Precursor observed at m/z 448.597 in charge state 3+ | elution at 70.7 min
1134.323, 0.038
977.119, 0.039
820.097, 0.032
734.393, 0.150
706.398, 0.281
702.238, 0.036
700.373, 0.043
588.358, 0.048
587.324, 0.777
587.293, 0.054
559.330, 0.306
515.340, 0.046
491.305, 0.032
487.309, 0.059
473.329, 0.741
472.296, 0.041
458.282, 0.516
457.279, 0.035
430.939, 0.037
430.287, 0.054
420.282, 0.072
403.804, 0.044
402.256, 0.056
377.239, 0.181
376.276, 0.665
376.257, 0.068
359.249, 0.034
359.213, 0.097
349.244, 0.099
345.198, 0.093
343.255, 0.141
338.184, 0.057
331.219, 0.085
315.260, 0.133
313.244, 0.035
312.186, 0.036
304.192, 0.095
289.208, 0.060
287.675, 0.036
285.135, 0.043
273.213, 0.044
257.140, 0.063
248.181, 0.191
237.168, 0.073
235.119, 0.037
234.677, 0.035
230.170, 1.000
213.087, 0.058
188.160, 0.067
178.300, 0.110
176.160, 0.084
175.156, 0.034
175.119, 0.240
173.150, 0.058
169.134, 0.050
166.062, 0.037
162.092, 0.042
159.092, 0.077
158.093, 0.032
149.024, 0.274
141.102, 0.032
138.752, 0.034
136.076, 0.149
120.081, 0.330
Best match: (+229.16)-IDEFHPK(+229.16) (95%)
Cleavages seen: 6 of 6
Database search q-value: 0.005
Source protein: Msx2-interacting protein (Spen, Q62504)
Residues: 430-436
Protein's organism: Mus musculus
Precursor neutral mass: 1342.769 Da
Residues the ladder does not order: none
What each peak is:
mz,ion
230.170,intact tag
587.324,b3
473.329,y2
376.276,y1
458.282,b2
120.081,immonium F
559.330,a3
706.398,a4
734.393,b4
343.255,b1
315.260,a1
237.168,y2++
257.140,int(FH-CO)
430.287,a2
285.135,int(FH)
235.119,int(HP)
359.249,y1-NH3

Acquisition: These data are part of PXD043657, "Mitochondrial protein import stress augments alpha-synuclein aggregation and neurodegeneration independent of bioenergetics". This sample is of Mus musculus origin. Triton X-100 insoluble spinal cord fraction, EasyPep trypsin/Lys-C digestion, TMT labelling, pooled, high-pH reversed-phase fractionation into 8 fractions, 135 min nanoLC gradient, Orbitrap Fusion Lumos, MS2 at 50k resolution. Sample conditions: material: spinal cord, Triton X-100 insoluble fraction; extract: 0.5% Triton X-100 insoluble fraction. The protease used was trypsin. The instrument in this experiment was Orbitrap Fusion Lumos.